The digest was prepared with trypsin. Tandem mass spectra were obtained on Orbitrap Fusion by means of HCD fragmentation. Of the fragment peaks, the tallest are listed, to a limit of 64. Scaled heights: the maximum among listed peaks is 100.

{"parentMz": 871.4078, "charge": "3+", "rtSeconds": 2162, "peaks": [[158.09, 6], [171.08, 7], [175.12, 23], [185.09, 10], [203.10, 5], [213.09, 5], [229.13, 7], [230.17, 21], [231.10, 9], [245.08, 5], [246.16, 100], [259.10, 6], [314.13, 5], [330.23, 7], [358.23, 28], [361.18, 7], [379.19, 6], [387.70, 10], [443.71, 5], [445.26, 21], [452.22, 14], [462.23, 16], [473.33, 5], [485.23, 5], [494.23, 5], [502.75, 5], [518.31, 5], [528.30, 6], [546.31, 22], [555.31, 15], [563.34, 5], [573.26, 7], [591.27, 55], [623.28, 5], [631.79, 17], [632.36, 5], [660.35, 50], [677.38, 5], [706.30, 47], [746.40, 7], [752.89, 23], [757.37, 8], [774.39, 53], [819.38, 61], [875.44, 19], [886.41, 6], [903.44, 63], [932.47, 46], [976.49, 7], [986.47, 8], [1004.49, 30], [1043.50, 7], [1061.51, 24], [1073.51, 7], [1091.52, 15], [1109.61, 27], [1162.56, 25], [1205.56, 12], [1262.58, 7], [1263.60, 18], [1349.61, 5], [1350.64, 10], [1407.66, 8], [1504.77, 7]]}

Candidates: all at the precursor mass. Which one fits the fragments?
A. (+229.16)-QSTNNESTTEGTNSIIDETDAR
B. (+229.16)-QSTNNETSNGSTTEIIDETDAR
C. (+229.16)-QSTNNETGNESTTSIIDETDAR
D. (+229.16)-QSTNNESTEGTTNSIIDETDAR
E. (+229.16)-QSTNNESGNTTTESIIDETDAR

Candidate B: (+229.16)-QSTNNETSNGSTTEIIDETDAR. Matching b and y ions: 15 for A, 24 for B, 16 for C, 15 for D and 16 for E.

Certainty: confident, 99%
Matched peaks:
mz,ion
175.12,y1
246.16,y2
361.18,y3
462.23,y4
591.27,y5
706.30,y6
819.38,y7
932.47,y8
1061.51,y9
1162.56,y10
1263.60,y11
1350.64,y12
1407.66,y13
358.23,b1
445.26,b2
546.31,b3
660.35,b4
774.39,b5
903.44,b6
1004.49,b7
1091.52,b8
1205.56,b9
1262.58,b10
1349.61,b11
158.09,y1-NH3
229.13,y2-NH3
573.26,y5-H2O
1043.50,y9-H2O
528.30,b3-H2O
757.37,b5-NH3
886.41,b6-NH3
986.47,b7-H2O
1073.51,b8-H2O
330.23,a1
518.31,a3
632.36,a4
746.40,a5
875.44,a6
976.49,a7
185.09,internal-TT-H2O
203.10,internal-TT
213.09,internal-ET-H2O
231.10,internal-ET
245.08,internal-DE
259.10,internal-SNG
230.17,whole tag